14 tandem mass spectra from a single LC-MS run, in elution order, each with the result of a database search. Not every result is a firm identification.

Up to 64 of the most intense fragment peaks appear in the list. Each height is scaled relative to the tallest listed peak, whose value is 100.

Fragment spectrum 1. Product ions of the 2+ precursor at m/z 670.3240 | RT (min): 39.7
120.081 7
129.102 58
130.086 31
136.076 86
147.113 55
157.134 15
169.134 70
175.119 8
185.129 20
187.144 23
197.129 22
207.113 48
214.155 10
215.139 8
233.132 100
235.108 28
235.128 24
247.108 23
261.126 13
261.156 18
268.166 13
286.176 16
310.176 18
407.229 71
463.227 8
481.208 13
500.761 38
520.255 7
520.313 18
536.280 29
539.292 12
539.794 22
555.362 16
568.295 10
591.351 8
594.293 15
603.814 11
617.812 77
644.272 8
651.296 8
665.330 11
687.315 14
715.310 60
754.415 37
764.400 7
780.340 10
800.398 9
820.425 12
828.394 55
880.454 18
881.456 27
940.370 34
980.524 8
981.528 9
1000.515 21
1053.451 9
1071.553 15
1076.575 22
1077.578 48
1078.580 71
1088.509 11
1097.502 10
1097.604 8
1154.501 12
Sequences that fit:
- IATLC(cam)EMC(cam)VNK with an M+1 precursor 0.90
Formula: C54H95N15O18S3 | Taxon: Sulfurospirillum multivorans
Fragment assignments: 129.10 [y1-H2O] | 130.09 [y1-NH3] | 147.11 [y1] | 157.13 [a2] | 185.13 [b2] | 261.16 [y2] | 268.17 [b3-H2O] | 286.18 [b3] | 520.26 [y4] | 651.30 [y5] | 780.34 [y6] | 940.37 [y7] | 1053.45 [y8] | 1154.50 [y9]

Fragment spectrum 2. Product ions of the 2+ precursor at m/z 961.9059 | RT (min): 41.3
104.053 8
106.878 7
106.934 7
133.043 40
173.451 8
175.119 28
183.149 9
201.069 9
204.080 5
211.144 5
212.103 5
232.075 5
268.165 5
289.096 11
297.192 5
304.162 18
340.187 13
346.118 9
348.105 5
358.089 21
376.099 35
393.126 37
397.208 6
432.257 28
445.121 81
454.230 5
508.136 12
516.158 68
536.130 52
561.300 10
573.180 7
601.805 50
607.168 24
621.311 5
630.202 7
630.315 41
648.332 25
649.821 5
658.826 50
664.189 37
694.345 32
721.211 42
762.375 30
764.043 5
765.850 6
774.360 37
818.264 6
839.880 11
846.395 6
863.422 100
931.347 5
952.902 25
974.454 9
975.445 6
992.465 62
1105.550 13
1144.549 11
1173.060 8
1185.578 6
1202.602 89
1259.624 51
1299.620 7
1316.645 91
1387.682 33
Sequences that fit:
- C(pyrocam)TMC(cam)AGGPLETNSEKER 0.75
Fragment assignments: 104.05 [M immonium] | 133.04 [C(cam) immonium] | 175.12 [y1] | 183.15 [int PL-CO] | 204.08 [int C(cam)A-CO] | 211.14 [int PL] | 212.10 [int GGP] | 232.08 [int C(cam)A] | 268.17 [int GPL] | 289.10 [int C(cam)AG] | 304.16 [y2] | 340.19 [int PLE] | 346.12 [int C(cam)AGG] | 348.11 [a3] | 358.09 [b3-H2O] | 376.10 [b3] | 393.13 [int TMC(cam)] | 397.21 [int GPLE] | 432.26 [y3] | 508.14 [a4] | 536.13 [b4] | 561.30 [y4] | 601.81 [y10^2] | 607.17 [b5] | 621.31 [y11-H2O^2] | 630.32 [y11^2] | 648.33 [y5] | 649.82 [y12-H2O^2] | 658.83 [y12^2] | 664.19 [b6] | 694.35 [y13^2] | 721.21 [b7] | 762.38 [y6] | 765.85 [y14-NH3^2] | 774.36 [y14^2] | 818.26 [b8] | 839.88 [y15^2] | 846.40 [y7-NH3] | 863.42 [y7] | 931.35 [b9] | 952.90 [parent-H2O^2] | 974.45 [y8-H2O] | 975.45 [y8-NH3] | 992.47 [y8] | 1105.55 [y9] | 1185.58 [y10-NH3] | 1202.60 [y10] | 1259.62 [y11] | 1299.62 [y12-NH3] | 1316.65 [y12] | 1387.68 [y13]

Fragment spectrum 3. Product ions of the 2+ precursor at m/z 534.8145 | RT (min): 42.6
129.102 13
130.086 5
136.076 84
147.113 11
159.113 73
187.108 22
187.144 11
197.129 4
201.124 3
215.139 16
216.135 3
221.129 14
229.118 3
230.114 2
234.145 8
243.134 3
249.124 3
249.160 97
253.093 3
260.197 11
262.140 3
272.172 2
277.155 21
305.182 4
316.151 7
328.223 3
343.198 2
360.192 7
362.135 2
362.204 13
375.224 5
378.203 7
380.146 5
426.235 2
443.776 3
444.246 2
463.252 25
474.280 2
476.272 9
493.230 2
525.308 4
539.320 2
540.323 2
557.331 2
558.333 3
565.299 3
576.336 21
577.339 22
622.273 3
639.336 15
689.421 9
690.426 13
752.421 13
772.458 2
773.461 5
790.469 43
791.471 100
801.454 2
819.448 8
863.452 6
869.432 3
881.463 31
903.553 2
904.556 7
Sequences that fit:
- YITLITGASK with an M+2 precursor 0.99
Formula: C49H83N11O15 | Taxon: Sulfurospirillum multivorans
Fragment assignments: 129.10 [y1-H2O] | 130.09 [y1-NH3] | 136.08 [Y immonium] | 147.11 [y1] | 187.14 [int IT-CO] | 197.13 [int IT-H2O] | 215.14 [int IT] | 216.14 [y2-H2O] | 230.11 [int TGA] | 234.15 [y2] | 249.16 [a2] | 277.16 [b2] | 305.18 [y3] | 328.22 [int ITL] | 343.20 [int ITGA] | 360.19 [b3-H2O] | 362.20 [y4] | 378.20 [b3] | 463.25 [y5] | 576.34 [y6] | 577.34 [y6 13C] | 689.42 [y7] | 690.43 [y7 13C] | 772.46 [y8-H2O] | 773.46 [y8-H2O 13C] | 790.47 [y8] | 791.47 [y8 13C] | 903.55 [y9] | 904.56 [y9 13C]

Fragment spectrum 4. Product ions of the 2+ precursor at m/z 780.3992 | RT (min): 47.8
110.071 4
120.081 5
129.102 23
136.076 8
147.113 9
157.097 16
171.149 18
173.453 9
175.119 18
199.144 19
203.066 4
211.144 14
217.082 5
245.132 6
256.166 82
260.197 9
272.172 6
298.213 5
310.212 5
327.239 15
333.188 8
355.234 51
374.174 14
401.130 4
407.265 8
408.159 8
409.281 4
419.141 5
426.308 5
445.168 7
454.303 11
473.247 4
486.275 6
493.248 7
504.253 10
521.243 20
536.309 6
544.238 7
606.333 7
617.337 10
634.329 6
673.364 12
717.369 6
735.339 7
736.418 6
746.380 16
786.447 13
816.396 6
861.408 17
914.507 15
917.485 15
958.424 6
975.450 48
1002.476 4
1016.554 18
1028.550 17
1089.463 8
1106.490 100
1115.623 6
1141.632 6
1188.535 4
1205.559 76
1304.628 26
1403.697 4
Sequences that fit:
- SDNQVVSIHYELR 0.75
Fragment assignments: 110.07 [H immonium] | 136.08 [Y immonium] | 175.12 [y1] | 203.07 [b2] | 445.17 [b4] | 544.24 [b5] | 717.37 [y5] | 917.49 [y7] | 1016.55 [y8] | 1115.62 [y9]

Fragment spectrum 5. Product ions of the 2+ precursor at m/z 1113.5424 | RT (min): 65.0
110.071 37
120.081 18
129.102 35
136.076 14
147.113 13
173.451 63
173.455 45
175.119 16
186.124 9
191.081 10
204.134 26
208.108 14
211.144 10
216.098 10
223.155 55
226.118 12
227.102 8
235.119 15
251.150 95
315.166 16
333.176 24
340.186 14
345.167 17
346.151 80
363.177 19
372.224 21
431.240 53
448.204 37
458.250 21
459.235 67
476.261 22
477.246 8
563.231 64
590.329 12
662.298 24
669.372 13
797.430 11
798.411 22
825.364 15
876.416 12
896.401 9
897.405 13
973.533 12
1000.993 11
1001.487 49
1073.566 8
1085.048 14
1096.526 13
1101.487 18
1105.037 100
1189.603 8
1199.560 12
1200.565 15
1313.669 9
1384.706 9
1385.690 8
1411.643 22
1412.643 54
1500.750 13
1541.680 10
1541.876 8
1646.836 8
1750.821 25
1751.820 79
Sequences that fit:
- QPHLPLEPDVGFAYVN(deam)DEGK 0.99
Formula: C101H148N24O33 | Taxon: Sulfurospirillum multivorans
Fragment assignments: 110.07 [H immonium] | 120.08 [F immonium] | 129.10 [y1-H2O] | 136.08 [Y immonium] | 147.11 [y1] | 186.12 [y2-H2O] | 204.13 [y2] | 208.11 [b2-H2O] | 211.14 [int LP] | 223.16 [int HL-CO] | 226.12 [b2] | 227.10 [int EP] | 235.12 [int PH] | 251.15 [int HL] | 315.17 [y3-H2O] | 333.18 [y3] | 340.19 [int PLE] | 345.17 [b3-H2O] | 346.15 [b3-NH3] | 363.18 [b3] | 448.20 [y4] | 458.25 [b4-H2O] | 459.24 [b4-NH3] | 476.26 [b4] | 563.23 [y5] | 662.30 [y6] | 669.37 [b6-NH3] | 797.43 [b7-H2O] | 798.41 [b7-NH3] | 825.36 [y7] | 896.40 [y8] | 1000.99 [y18^2] | 1199.56 [y11] | 1200.57 [y11 13C] | 1411.64 [y13] | 1750.82 [y16]

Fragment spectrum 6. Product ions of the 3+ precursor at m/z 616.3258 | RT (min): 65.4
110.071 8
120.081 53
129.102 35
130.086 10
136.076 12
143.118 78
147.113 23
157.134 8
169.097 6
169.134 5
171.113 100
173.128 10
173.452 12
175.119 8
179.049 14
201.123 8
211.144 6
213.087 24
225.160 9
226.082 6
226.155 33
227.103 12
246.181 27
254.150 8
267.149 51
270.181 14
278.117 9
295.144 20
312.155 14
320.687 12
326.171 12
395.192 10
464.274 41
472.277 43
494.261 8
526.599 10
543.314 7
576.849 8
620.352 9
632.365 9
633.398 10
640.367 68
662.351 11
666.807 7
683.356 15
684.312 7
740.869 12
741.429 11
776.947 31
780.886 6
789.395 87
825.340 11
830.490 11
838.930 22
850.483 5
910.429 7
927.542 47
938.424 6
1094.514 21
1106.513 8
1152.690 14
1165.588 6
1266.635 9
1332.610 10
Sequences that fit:
- AVVPDVTFENIPAPEVK with a sodium ion in place of a proton (+21.982 Da); the site is not settled 0.90
Taxon: Sulfurospirillum multivorans
Fragment assignments: 120.08 [F immonium] | 129.10 [y1-H2O] | 130.09 [y1-NH3] | 143.12 [a2] | 147.11 [y1] | 169.10 [int PA] | 171.11 [b2] | 173.13 [int VT-CO] | 201.12 [int VT] | 211.14 [int IP] | 213.09 [int PD] | 227.10 [int PE] | 246.18 [y2] | 270.18 [b3] | 312.16 [int VPD] | 320.69 [y6^2] | 326.17 [int PEV] | 395.19 [int PAPE] | 472.28 [y4] | 494.26 [int PAPEV] | 526.60 [y14^3] | 543.31 [y5] | 640.37 [y6] | 683.36 [y12^2] | 740.87 [y13^2] | 780.89 [y14-NH3^2] | 789.40 [y14^2] | 838.93 [y15^2] | 1094.51 [b10] | 1165.59 [y10] | 1266.64 [y11]

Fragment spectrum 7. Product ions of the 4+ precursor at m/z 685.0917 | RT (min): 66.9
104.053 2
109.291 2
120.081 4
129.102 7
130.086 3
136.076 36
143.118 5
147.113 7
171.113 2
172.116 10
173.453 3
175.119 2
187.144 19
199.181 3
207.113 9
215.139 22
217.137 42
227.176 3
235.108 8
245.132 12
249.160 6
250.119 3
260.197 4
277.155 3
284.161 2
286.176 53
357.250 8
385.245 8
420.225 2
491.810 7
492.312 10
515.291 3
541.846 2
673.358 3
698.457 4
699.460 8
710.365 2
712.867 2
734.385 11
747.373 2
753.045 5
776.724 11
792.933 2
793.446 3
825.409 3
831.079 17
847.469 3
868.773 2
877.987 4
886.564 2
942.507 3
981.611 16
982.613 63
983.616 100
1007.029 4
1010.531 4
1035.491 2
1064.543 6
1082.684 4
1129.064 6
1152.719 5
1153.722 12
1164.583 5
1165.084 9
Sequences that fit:
- MLYAEDEEGIRKPMANTLSYYLK with an M+2 precursor 0.99
Formula: C122H191N29O38S2 | Taxon: Sulfurospirillum multivorans
Fragment assignments: 104.05 [M immonium] | 129.10 [y1-H2O] | 130.09 [y1-NH3] | 136.08 [Y immonium] | 147.11 [y1] | 217.14 [a2] | 245.13 [b2] | 260.20 [y2] | 673.36 [y5] | 753.05 [y19^3] | 776.72 [y20^3] | 792.93 [y13^2] | 831.08 [y21^3] | 868.77 [y22^3] | 877.99 [y15^2] | 942.51 [y16^2] | 1007.03 [y17^2] | 1064.54 [y18^2] | 1129.06 [y19^2] | 1164.58 [y20^2] | 1165.08 [y20^2 13C]

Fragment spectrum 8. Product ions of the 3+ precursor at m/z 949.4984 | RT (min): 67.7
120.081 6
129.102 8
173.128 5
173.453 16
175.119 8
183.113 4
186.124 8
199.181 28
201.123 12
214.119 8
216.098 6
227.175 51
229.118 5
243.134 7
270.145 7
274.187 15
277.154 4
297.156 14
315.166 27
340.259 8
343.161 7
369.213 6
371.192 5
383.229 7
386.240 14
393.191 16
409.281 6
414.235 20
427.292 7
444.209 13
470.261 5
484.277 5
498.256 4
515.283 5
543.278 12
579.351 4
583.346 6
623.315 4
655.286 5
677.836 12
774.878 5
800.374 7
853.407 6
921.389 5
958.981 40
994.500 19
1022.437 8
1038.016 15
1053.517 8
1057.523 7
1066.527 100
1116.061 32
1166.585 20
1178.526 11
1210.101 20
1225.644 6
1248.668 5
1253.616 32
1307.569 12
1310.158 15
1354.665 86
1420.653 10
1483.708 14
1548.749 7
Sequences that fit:
- LLLSSTVGSAPTAVKIEGVTHEFDSMR with an M+1 precursor 0.99
Formula: C124H205N33O41S
Fragment assignments: 120.08 [F immonium] | 173.13 [int LS-CO] | 175.12 [y1] | 183.11 [int LS-H2O] | 199.18 [a2] | 201.12 [int LS] | 216.10 [int GSA] | 227.18 [b2] | 243.13 [int IE] | 270.15 [int APT] | 315.17 [int VGSA] | 340.26 [b3] | 369.21 [int PTAV] | 393.19 [y3] | 409.28 [b4-H2O] | 427.29 [b4] | 655.29 [y5] | 774.88 [y13^2] | 921.39 [y7] | 958.98 [y17^2] | 994.50 [y18^2] | 1022.44 [y8] | 1038.02 [y19^2] | 1057.52 [y20-H2O^2] | 1066.53 [y20^2] | 1116.06 [y21^2] | 1166.59 [y22^2] | 1178.53 [y10] | 1210.10 [y23^2] | 1253.62 [y24^2] | 1307.57 [y11] | 1310.16 [y25^2] | 1420.65 [y12] | 1548.75 [y13]

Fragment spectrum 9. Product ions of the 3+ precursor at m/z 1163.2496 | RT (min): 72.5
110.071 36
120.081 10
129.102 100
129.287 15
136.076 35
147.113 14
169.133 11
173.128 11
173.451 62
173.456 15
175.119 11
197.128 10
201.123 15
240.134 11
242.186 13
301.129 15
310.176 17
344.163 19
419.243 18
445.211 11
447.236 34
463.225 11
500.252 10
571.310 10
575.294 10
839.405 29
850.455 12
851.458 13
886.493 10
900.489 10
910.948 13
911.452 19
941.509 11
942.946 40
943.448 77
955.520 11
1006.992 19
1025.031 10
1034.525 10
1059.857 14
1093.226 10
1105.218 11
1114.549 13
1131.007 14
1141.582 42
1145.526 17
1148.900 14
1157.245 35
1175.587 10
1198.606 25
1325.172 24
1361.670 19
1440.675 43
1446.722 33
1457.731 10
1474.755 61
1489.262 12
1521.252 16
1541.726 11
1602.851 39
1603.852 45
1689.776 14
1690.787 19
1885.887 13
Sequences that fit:
- GSLEALIRDNEYLKPVM(ox)TPEFLDTYQHYK with an M+1 precursor 0.98
Formula: C158H240N38O49S
Fragment assignments: 110.07 [H immonium] | 120.08 [F immonium] | 129.10 [y1-H2O] | 136.08 [Y immonium] | 147.11 [y1] | 240.13 [b3-H2O] | 310.18 [y2] | 344.16 [int PVM(ox)] | 445.21 [int PVM(ox)T] | 447.24 [y3] | 571.31 [b6] | 575.29 [y4] | 839.41 [y6] | 850.46 [b15^2] | 910.95 [y15-CH4SO^2] | 911.45 [y15-CH4SO^2 13C] | 942.95 [y15^2] | 943.45 [y15^2 13C] | 955.52 [b9] | 1006.99 [y16^2] | 1141.58 [parent-CH4SO^3] | 1157.25 [parent-NH3^3] | 1198.61 [b11] | 1361.67 [b12] | 1440.68 [y11] | 1457.73 [b13-NH3] | 1474.76 [b13] | 1541.73 [y12] | 1602.85 [b14] | 1603.85 [b14 13C]

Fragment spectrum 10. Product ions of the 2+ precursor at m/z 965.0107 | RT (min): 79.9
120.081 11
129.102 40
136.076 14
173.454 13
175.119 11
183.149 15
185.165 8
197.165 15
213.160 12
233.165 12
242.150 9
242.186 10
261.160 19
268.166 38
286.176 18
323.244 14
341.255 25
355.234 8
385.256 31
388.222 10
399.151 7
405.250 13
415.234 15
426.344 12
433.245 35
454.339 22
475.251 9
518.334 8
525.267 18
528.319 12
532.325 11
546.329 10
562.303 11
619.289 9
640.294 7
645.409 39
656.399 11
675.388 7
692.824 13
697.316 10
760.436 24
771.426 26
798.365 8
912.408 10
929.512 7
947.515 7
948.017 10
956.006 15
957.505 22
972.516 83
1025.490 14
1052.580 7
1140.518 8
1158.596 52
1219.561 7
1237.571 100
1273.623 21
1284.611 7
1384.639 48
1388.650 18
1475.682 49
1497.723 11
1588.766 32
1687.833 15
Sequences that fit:
- ISFGDKDIFGLFISGPSK with an M+1 precursor 0.60
Fragment assignments: 120.08 [F immonium] | 129.10 [y1-H2O] | 388.22 [y4] | 475.25 [y5] | 956.01 [parent-NH3^2] | 1052.58 [y10]

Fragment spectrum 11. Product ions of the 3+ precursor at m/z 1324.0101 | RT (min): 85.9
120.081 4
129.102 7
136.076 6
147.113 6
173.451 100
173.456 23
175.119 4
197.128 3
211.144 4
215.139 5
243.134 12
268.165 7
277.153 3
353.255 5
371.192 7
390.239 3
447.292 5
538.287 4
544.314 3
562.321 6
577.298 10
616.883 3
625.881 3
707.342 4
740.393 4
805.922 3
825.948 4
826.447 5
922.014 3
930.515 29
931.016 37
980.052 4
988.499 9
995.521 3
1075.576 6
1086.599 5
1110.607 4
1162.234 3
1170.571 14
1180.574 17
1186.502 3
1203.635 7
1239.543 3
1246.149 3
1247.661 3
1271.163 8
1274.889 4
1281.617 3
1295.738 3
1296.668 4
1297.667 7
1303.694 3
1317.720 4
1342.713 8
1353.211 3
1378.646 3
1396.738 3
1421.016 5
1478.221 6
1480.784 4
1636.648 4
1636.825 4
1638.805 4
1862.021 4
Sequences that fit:
- LELGAESYDVTSTLN(deam)GQTMVPIGIYLQSGANALDTAKK 0.85
Formula: C173H281N43O61S | Taxon: Sulfurospirillum multivorans
Fragment assignments: 129.10 [y1-H2O] | 136.08 [Y immonium] | 147.11 [y1] | 215.14 [a2] | 243.13 [b2] | 268.17 [int PIG] | 371.19 [int ELGA] | 390.24 [int IYL] | 447.29 [y4] | 538.29 [y11^2] | 544.31 [y5-H2O] | 562.32 [y5] | 740.39 [y14^2] | 930.52 [y18^2] | 931.02 [y18^2 13C] | 980.05 [y19^2] | 1075.58 [y11] | 1203.64 [y12] | 1246.15 [y24^2] | 1353.21 [y26^2] | 1396.74 [y27^2]

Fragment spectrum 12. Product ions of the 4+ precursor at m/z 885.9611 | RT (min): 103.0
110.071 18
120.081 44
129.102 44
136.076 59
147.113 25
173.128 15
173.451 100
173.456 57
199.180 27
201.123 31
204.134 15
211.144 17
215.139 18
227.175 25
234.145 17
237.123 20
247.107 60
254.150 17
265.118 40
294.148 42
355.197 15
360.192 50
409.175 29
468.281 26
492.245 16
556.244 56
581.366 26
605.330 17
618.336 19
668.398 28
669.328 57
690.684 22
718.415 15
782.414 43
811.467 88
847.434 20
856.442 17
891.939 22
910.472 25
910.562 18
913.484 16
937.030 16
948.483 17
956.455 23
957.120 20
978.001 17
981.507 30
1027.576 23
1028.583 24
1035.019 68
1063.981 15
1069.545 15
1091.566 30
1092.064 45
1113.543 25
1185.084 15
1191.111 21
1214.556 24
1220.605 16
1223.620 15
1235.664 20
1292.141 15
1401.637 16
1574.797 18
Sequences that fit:
- YTIPGVTLISPPPHHDIYSIEDLAQLIFDM(ox)K with an M+1 precursor 0.90
Formula: C164H251N37O48S
Fragment assignments: 110.07 [H immonium] | 120.08 [F immonium] | 129.10 [y1-H2O] | 136.08 [Y immonium] | 147.11 [y1] | 237.12 [a2] | 247.11 [b2-H2O] | 254.15 [int PGV] | 265.12 [b2] | 294.15 [y2] | 355.20 [int PGVT] | 360.19 [b3-H2O] | 409.18 [y3] | 468.28 [int PGVTL] | 492.25 [y4-CH4SO] | 556.24 [y4] | 581.37 [int PGVTLI] | 605.33 [y5-CH4SO] | 669.33 [y5] | 718.42 [y6-CH4SO] | 782.41 [y6] | 910.47 [y7] | 981.51 [y8] | 1027.58 [b10-H2O] | 1028.58 [b10-H2O 13C] | 1223.62 [b22^2]

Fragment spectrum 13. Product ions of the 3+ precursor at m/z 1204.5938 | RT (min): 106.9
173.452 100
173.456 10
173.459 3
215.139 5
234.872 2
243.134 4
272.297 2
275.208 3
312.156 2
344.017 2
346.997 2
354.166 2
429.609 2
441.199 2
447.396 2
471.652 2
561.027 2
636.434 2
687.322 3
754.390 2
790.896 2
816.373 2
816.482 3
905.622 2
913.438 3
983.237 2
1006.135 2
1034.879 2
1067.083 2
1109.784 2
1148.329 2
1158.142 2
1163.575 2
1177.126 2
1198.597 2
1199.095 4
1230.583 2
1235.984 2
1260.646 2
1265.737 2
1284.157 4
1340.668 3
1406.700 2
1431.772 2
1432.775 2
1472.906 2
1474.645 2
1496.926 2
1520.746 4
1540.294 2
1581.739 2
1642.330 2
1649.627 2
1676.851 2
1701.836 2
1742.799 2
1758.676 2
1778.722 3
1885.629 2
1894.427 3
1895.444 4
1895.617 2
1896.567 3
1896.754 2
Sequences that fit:
- ELESLDLMNGIAFC(cam)DLIN(deam)MQADSTIEALLDKK 0.35
- ELESLDLMN(deam)GIAFC(cam)DLINMQADSTIEALLDKK 0.20
Too few site-determining ions to place the modification firmly.
Fragment assignments, assuming the first: 215.14 [a2] | 243.13 [b2] | 275.21 [y2] | 354.17 [b3-H2O] | 441.20 [b4-H2O] | 687.32 [b6] | 816.48 [y7] | 913.44 [b8-H2O] | 1163.58 [y20^2] | 1198.60 [parent-H2O^3] | 1199.10 [y21^2] | 1284.16 [y23^2] | 1406.70 [y25^2] | 1431.77 [y13] | 1432.78 [y13 13C] | 1520.75 [y27^2]

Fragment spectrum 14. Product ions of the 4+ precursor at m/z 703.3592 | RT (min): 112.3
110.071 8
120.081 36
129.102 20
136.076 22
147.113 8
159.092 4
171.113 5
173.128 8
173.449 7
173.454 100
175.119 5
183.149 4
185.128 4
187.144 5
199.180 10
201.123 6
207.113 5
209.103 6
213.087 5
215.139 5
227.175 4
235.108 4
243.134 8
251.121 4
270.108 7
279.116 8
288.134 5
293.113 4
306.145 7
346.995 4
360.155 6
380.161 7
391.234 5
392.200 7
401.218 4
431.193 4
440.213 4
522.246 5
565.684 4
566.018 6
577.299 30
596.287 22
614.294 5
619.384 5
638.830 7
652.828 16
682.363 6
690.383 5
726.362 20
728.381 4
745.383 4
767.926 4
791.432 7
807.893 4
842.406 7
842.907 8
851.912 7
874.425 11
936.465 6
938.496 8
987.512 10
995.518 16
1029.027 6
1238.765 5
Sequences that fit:
- HAIKFHGGDNNLFYSLGFTIPFDAK with an M+1 precursor 0.90
Formula: C133H189N33O35 | Taxon: Sulfurospirillum multivorans
Fragment assignments: 110.07 [H immonium] | 120.08 [F immonium] | 129.10 [y1-H2O] | 136.08 [Y immonium] | 147.11 [y1] | 201.12 [y2-NH3] | 209.10 [b2] | 288.13 [int GFT-H2O] | 306.15 [int GFT] | 360.16 [int PFD] | 431.19 [int PFDA] | 577.30 [y5] | 596.29 [b11^2] | 652.83 [b12^2] | 690.38 [y6] | 726.36 [b13^2] | 791.43 [b7] | 807.89 [b14^2] | 842.41 [b15-H2O^2] | 842.91 [b15-H2O^2 13C] | 936.47 [b17^2] | 938.50 [y8] | 995.52 [y9]

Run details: The study covers Sulfurospirillum multivorans and Sulfurospirillum cavolei NBRC 109482. Sample details: material: cells; extract: crude extract, short SDS gel cleanup. Proteins were digested with trypsin. The spectra come from Orbitrap Fusion, and fragmentation was by HCD.